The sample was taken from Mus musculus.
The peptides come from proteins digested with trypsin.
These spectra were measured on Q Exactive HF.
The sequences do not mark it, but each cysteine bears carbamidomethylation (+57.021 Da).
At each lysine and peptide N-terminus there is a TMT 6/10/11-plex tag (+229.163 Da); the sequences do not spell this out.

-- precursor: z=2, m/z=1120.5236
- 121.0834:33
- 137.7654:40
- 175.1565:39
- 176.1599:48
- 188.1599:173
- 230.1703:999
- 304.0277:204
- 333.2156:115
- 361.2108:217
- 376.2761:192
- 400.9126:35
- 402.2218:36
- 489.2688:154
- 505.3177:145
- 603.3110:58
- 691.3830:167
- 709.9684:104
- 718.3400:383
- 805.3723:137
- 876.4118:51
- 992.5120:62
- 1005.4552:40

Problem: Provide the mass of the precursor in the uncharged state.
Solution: Neutral mass: 2239.033 Da; formula: (m/z − 1.00728) × 2.

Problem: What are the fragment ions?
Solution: tag ion = 230.1703, b4 = 718.3400, b1 = 361.2108, y1 = 376.2761, y4 = 691.3830, b2 = 489.2688, y2 = 505.3177, b5 = 805.3723, a1 = 333.2156, y7 = 992.5120, b3 = 603.3110, b6 = 876.4118, b7 = 1005.4552

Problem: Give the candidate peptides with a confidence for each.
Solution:
1) MQNDSAENETAEGEEK	0.99

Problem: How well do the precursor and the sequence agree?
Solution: Calculated m/z: 1120.5231; error: +0.5 ppm.

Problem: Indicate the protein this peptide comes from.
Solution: Caldesmon 1 (Cald1, E9QA15), residues 137 to 152.

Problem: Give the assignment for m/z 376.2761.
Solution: m/z 376.2761 is identified as y1, representing the last residue (K), charge 1+.

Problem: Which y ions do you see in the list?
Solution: y1, y2, y4 and y7.